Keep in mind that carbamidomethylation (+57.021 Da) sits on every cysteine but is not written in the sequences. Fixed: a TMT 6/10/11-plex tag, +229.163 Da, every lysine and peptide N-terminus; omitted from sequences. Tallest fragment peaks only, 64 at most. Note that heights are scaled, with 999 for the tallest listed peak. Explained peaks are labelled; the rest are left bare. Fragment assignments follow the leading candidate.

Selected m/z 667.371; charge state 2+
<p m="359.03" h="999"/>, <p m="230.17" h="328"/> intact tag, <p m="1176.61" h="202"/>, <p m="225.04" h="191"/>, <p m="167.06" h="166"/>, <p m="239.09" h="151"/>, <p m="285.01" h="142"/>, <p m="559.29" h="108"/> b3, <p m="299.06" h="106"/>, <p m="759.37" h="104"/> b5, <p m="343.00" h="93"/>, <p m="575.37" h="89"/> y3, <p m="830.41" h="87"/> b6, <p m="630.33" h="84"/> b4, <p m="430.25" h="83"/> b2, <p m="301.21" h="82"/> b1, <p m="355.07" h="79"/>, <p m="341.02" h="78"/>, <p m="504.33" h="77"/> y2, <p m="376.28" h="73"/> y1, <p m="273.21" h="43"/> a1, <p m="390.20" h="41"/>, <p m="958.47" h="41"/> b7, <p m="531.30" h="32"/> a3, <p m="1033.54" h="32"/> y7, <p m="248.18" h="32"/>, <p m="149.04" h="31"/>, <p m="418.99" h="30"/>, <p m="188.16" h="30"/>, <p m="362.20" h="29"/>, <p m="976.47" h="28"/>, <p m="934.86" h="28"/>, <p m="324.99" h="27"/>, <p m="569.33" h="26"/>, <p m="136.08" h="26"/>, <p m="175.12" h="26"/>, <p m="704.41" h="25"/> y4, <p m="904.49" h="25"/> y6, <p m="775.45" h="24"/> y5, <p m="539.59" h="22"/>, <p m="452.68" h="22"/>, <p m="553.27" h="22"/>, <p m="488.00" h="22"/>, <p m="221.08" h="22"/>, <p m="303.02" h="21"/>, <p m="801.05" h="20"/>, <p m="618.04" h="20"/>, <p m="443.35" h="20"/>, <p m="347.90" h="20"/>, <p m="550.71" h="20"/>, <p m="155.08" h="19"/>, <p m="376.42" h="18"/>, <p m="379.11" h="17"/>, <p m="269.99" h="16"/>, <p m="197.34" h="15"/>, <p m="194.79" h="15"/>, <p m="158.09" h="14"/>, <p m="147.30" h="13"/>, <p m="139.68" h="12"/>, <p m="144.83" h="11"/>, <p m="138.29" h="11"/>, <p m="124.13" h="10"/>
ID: AEEAEAQK (99%)
Modified residues: only the fixed ones
Chemical formula: C51[13C]8H98N12[15N]2O20
Share of listed intensity explained: 31%
Cleavages seen: 7 of 7
Protein: Plectin (PLEC, Q15149)
Observed mass: 1332.727 Da
Residues whose order the peaks leave open: none

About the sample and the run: Sample species: Homo sapiens. Experimental condition: material: lung tissue; clinical group: never-smoker lung adenocarcinoma without EGFR or ALK alteration; extract: tryptic peptides, high-pH reversed-phase fraction, global proteome; fraction: 9. Peptides were produced with trypsin as the protease. The spectra come from Q Exactive, and fragmentation was by HCD.